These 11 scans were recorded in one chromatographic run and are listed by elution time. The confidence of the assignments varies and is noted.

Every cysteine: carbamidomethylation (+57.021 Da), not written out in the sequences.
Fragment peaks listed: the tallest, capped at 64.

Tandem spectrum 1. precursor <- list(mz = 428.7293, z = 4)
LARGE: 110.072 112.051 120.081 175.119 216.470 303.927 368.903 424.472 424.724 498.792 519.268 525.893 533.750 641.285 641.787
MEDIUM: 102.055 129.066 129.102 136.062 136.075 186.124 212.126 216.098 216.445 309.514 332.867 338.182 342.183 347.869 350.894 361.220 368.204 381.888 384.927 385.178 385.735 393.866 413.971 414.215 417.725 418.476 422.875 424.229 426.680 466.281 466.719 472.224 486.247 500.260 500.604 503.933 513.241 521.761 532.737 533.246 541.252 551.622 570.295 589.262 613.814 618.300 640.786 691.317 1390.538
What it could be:
1) RGPGTSDRDRPGVSVR [near certain, 99%]
Intensity explained: 20%
What each peak is: 175.119 (y1), 361.220 (y3), 385.735 (y7^2+), 347.869 (y9^3+), 500.260 (y14^3+), 519.268 (y15^3+), 368.204 (b4), 414.215 (b8^2+), 570.295 (y10-17^2+), 613.814 (y11-17^2+), 618.300 (b12-17^2+), 424.229 (prec-18^4+), 424.472 (prec-17^4+), 424.724 (prec-17^4+ iso1)

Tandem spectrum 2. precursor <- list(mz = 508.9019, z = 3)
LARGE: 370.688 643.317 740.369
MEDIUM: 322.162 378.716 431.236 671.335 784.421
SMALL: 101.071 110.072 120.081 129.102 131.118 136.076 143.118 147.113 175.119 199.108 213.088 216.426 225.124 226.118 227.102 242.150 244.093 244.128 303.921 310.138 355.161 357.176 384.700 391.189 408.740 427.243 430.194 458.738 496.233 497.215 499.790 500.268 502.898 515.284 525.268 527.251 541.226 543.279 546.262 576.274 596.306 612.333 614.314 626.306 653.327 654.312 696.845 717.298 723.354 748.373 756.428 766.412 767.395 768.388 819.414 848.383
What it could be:
1) QTFHYGSQGQTDR [very likely, 90%]
Intensity explained: 9%
What each peak is: 175.119 (y1), 391.189 (y3), 576.274 (y5), 848.383 (y8), 213.088 (b2-17), 496.233 (b4-18), 497.215 (b4-17), 717.298 (b6-17), 101.071 (a1), 502.898 (prec-18^3+), 110.072 (imm H), 120.081 (imm F), 136.076 (imm Y)

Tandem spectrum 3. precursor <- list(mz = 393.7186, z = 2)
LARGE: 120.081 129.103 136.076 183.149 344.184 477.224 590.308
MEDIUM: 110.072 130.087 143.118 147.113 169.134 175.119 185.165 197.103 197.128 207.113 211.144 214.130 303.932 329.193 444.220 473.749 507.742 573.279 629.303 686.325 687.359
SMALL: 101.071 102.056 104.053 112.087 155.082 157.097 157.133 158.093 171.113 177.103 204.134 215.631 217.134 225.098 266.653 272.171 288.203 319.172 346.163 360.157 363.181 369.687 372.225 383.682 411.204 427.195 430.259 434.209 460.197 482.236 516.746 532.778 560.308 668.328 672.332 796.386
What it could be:
1) VPINMGR [near certain, 99%]
Intensity explained: 34%
What each peak is: 175.119 (y1), 363.181 (y3), 477.224 (y4), 590.308 (y5), 687.359 (y6), 344.184 (y6^2+), 197.128 (b2), 158.093 (y1-17), 214.130 (y2-18), 460.197 (y4-17), 573.279 (y5-17), 169.134 (a2), 104.053 (imm M), 112.087 (imm R-17)

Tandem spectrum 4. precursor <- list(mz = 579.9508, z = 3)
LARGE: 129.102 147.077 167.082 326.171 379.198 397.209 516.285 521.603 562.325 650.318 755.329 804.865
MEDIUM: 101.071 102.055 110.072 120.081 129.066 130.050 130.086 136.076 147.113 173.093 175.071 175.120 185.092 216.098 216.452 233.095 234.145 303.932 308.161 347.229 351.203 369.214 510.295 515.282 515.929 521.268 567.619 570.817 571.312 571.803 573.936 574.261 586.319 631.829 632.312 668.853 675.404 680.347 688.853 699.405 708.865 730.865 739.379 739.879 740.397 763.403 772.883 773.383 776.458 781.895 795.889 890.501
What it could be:
1) EMTNDEKNTITNLSK [near certain, 99%]
Intensity explained: 27%
What each peak is: 147.113 (y1), 234.145 (y2), 347.229 (y3), 562.325 (y5), 675.404 (y6), 776.458 (y7), 890.501 (y8), 631.829 (y11^2+), 688.853 (y12^2+), 739.379 (y13^2+), 129.102 (y1-18), 130.086 (y1-17), 680.347 (y12-17^2+), 730.865 (y13-17^2+), 795.889 (y14-18^2+), 102.055 (a1), 233.095 (a2), 739.879 (y13^2+ iso1)

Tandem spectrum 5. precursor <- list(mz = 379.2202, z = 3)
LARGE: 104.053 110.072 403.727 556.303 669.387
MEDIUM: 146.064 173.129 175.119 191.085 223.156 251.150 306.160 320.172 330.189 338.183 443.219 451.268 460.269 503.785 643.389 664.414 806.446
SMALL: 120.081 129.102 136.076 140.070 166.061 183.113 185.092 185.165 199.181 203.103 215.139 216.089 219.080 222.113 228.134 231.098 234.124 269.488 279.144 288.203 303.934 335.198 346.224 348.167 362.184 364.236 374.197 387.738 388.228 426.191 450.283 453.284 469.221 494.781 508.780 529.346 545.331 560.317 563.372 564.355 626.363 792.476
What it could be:
1) TEIQTIFKR [very likely, 90%]
Intensity explained: 9%
What each peak is: 175.119 (y1), 450.283 (y3), 563.372 (y4), 664.414 (y5), 792.476 (y6), 453.284 (y7^2+), 231.098 (b2), 387.738 (y6-18^2+), 388.228 (y6-17^2+), 203.103 (a2), 120.081 (imm F)
Probable second peptide in the scan: MSIHLIHMR [z=3] - 219.080 (b2), 306.160 (y2), 443.219 (y3), 469.221 (b4), 556.303 (y4), 669.387 (y5), 806.446 (y6)

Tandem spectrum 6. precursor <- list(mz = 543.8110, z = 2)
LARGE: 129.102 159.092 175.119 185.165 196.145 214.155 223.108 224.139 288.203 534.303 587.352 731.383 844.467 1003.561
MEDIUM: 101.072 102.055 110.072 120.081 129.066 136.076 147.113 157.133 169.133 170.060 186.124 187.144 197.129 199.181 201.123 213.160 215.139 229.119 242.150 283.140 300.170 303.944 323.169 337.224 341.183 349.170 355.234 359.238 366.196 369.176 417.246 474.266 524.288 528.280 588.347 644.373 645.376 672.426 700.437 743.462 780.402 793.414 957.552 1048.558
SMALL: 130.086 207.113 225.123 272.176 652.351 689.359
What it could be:
1) EGSIILDAIR [very likely, 90%]
Intensity explained: 13%
What each peak is: 175.119 (y1), 288.203 (y2), 359.238 (y3), 474.266 (y4), 587.352 (y5), 700.437 (y6), 369.176 (b4-18), 102.055 (a1)
Probable second peptide in the scan: QLLWQELR [z=2] - 242.150 (b2), 355.234 (b3), 417.246 (y3), 731.383 (y5), 844.467 (y6), 957.552 (y7)

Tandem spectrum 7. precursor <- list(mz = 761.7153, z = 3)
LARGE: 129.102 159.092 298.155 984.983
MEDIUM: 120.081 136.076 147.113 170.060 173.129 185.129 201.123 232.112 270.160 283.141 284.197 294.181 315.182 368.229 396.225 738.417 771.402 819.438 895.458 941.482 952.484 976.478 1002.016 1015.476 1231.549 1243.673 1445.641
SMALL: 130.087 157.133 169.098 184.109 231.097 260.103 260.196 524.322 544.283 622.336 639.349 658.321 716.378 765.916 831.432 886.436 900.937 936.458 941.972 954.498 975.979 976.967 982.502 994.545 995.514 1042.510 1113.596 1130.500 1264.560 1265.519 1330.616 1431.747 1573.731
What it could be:
1) WKPANLKDVTDEDLNSYFK [near certain, 99%]
Intensity explained: 67%
What each peak is: 147.113 (y1), 294.181 (y2), 544.283 (y4), 658.321 (y5), 771.402 (y6), 886.436 (y7), 1015.476 (y8), 1130.500 (y9), 1231.549 (y10), 1330.616 (y11), 1445.641 (y12), 1573.731 (y13), 900.937 (y15^2+), 936.458 (y16^2+), 984.983 (y17^2+), 315.182 (b2), 129.102 (y1-18), 130.087 (y1-17), 975.979 (y17-18^2+), 976.478 (y17-17^2+), 298.155 (b2-17), 169.098 (internal PA), 173.129 (internal VT-28), 201.123 (internal VT), 283.141 (internal PAN), 396.225 (internal PANL), 524.322 (internal PANLK), 639.349 (internal PANLKD), 120.081 (imm F), 136.076 (imm Y), 159.092 (imm W)

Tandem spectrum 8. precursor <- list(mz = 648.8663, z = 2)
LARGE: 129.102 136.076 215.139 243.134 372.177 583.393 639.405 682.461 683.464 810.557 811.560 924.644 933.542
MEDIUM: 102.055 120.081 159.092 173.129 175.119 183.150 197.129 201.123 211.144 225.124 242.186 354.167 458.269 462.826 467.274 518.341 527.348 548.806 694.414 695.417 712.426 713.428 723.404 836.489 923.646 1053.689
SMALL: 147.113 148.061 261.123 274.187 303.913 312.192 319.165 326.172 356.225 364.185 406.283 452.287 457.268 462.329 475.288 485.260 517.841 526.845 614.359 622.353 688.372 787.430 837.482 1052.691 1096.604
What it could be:
1) SLYPLTFTQVK [near certain, 99%]
Intensity explained: 26%
What each peak is: 147.113 (y1), 475.288 (y4), 622.353 (y5), 723.404 (y6), 836.489 (y7), 933.542 (y8), 467.274 (y8^2+), 1096.604 (y9), 548.806 (y9^2+), 201.123 (b2), 364.185 (b3), 129.102 (y1-18), 173.129 (a2), 312.192 (internal PLT), 120.081 (imm F), 136.076 (imm Y)
Probable second peptide in the scan: ELELKVPLVVR [z=2] - 175.119 (y1), 243.134 (b2), 274.187 (y2), 372.177 (b3), 485.260 (b4), 583.393 (y5), 682.461 (y6), 712.426 (b6), 810.557 (y7), 923.646 (y8)

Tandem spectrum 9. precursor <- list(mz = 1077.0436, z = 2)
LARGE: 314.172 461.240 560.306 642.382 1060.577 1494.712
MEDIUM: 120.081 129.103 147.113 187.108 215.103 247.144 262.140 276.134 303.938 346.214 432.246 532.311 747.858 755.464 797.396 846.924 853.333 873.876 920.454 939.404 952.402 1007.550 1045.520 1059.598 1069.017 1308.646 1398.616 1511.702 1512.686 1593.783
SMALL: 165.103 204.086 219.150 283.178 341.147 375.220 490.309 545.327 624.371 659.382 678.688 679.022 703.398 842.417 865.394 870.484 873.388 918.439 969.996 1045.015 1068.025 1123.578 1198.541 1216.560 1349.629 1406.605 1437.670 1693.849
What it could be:
1) DVVFVVGEGEDHDIPIGIDK [near certain, 99%]
Intensity explained: 70%
What each peak is: 147.113 (y1), 262.140 (y2), 375.220 (y3), 432.246 (y4), 545.327 (y5), 642.382 (y6), 755.464 (y7), 870.484 (y8), 1007.550 (y9), 1308.646 (y12), 1437.670 (y13), 1494.712 (y14), 747.858 (y14^2+), 1593.783 (y15), 797.396 (y15^2+), 846.924 (y16^2+), 920.454 (y17^2+), 969.996 (y18^2+), 215.103 (b2), 314.172 (b3), 461.240 (b4), 560.306 (b5), 659.382 (b6), 1398.616 (b13), 1511.702 (b14), 129.103 (y1-18), 624.371 (y6-18), 187.108 (a2), 532.311 (a5), 1068.025 (prec-18^2+), 219.150 (internal VF-28), 247.144 (internal VF), 346.214 (internal VVF), 120.081 (imm F)

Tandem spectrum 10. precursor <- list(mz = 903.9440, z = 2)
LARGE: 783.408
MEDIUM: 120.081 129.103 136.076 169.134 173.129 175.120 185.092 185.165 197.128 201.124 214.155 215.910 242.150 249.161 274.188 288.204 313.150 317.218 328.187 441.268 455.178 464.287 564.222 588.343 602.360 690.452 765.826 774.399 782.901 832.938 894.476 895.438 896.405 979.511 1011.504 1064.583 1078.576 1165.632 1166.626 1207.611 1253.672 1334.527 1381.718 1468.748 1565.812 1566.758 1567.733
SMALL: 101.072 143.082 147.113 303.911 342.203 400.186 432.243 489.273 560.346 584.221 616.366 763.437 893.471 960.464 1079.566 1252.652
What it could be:
1) CHGNTLLPQFLGMYR [toss-up, 60%]
What each peak is: 175.120 (y1), 1011.504 (y8), 895.438 (prec-17^2+), 101.072 (imm Q), 120.081 (imm F), 136.076 (imm Y)
Probable second peptide in the scan: QLDDEEVSEFALDGLK [z=2] - 147.113 (y1), 242.150 (b2), 317.218 (y3), 432.243 (y4), 616.366 (y6), 763.437 (y7), 979.511 (y9), 1078.576 (y10)

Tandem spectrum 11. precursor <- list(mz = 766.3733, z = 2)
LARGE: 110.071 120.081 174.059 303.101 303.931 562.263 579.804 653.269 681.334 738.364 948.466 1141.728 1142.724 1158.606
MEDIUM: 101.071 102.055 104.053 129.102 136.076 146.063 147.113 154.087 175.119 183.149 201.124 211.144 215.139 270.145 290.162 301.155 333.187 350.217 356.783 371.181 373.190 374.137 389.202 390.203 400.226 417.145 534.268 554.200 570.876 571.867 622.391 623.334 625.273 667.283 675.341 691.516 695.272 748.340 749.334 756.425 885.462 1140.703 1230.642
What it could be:
1) [Acetyl]-MEAPICLVENWK [very likely, 90%]
Intensity explained: 32%
What each peak is: 147.113 (y1), 333.187 (y2), 675.341 (y5), 948.466 (y7), 1158.606 (y9), 579.804 (y9^2+), 174.059 (b1), 303.101 (b2), 374.137 (b3), 129.102 (y1-18), 146.063 (a1), 373.190 (internal CLV), 102.055 (imm E), 104.053 (imm M)

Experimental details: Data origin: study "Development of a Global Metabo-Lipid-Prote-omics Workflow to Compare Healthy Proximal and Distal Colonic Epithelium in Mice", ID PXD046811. Species sampled: Mus musculus. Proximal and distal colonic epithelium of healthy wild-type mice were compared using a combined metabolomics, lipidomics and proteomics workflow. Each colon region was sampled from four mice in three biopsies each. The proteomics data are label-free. Sample conditions: genotype: wild type; health: healthy. The proteins had been digested by trypsin. Spectra were recorded on Q Exactive HF-X using HCD fragmentation.